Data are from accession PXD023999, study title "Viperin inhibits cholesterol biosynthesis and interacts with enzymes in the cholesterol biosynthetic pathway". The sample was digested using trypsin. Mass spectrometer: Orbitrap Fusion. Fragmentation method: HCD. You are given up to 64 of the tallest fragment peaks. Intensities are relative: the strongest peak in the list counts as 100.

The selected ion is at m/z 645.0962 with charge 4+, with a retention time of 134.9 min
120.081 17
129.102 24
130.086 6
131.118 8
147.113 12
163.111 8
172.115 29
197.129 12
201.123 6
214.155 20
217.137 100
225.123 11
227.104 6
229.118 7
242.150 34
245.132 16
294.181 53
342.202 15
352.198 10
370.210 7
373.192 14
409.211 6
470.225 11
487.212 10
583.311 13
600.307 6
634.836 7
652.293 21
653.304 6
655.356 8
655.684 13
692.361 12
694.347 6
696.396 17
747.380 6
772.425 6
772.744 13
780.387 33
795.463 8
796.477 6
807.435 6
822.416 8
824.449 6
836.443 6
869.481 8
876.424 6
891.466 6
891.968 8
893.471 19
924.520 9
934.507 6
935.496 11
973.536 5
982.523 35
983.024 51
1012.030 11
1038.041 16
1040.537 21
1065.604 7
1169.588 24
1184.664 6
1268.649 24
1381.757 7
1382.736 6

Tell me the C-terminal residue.
That is lysine (K).

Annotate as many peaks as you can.
147.113	y_1
294.181	y_2
409.211	y_3
652.293	y_5
780.387	y_6
893.471	y_7
1040.537	y_8
1169.588	y_9
1268.649	y_10
634.836	y_10^2
1381.757	y_11
869.481	y_14^2
982.523	y_16^2
245.132	b_2
373.192	b_3
655.356	b_11^2
129.102	y_1-H2O
130.086	y_1-NH3
973.536	y_16-H2O^2
1038.041	y_17-NH3^2
694.347	b_6-NH3
822.416	b_7-H2O
696.396	b_12-NH3^2
217.137	a_2
201.123	int DI-CO
214.155	int LQ-CO
227.104	int PE
229.118	int DI
242.150	int LQ
342.202	int DII
370.210	int QIQ
470.225	int PEKD
487.212	int KNED
583.311	int PEKDI
120.081	immonium F
983.024	y_16^2 M+1

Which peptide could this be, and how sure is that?
MLQIQPEKDIIVEFIKNEDFK
Match confidence: high, 99%

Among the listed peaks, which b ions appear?
b2, b3 and b11.